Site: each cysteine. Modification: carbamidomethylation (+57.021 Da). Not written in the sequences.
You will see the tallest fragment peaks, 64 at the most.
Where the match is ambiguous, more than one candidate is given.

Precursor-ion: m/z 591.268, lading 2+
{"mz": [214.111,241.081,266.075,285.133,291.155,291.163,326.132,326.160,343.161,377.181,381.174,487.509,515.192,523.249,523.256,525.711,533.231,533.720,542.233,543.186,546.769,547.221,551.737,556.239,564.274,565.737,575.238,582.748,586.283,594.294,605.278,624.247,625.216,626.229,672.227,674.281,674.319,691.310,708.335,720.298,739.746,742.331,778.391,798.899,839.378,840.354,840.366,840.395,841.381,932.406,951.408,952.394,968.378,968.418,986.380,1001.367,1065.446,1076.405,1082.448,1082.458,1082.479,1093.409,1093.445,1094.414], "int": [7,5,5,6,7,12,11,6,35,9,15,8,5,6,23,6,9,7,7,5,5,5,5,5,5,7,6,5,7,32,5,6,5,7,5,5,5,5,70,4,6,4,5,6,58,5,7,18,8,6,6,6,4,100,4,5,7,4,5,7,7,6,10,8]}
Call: VNEMNATMGSK (99%)
Monoisotopic mass: 1180.5216 Da
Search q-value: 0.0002
From protein: Chromosome partition protein Smc (NEF87_004941, A0ABY6HYP9)
Protein's organism: Candidatus Lokiarchaeum
Precursor neutral mass: 1180.521 Da
Annotation: 291.163 -> y3, 326.132 -> b3-NH3, 343.161 -> b3, 523.256 -> y5, 533.231 -> y10-NH3(2+), 582.748 -> p-NH3(2+), 594.294 -> y6, 691.310 -> y7-NH3, 708.335 -> y7, 742.331 -> b7-H2O, 839.378 -> y8, 951.408 -> y9-NH3, 968.418 -> y9, 1065.446 -> y10-NH3, 1082.458 -> y10

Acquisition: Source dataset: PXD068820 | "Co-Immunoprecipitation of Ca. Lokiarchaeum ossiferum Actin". The sample was prepared from Candidatus Lokiarchaeum ossiferum. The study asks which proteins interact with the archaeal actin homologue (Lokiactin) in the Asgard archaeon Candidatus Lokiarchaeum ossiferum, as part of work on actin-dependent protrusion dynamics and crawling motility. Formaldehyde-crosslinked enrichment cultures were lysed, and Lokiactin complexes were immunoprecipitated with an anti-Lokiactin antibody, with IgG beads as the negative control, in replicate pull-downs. Recorded for this sample: material: formaldehyde-crosslinked cell lysate; treatment: IgG beads (control); extract: immunoprecipitation, on-bead digest. The digest was prepared with trypsin. Spectra from timsTOF HT.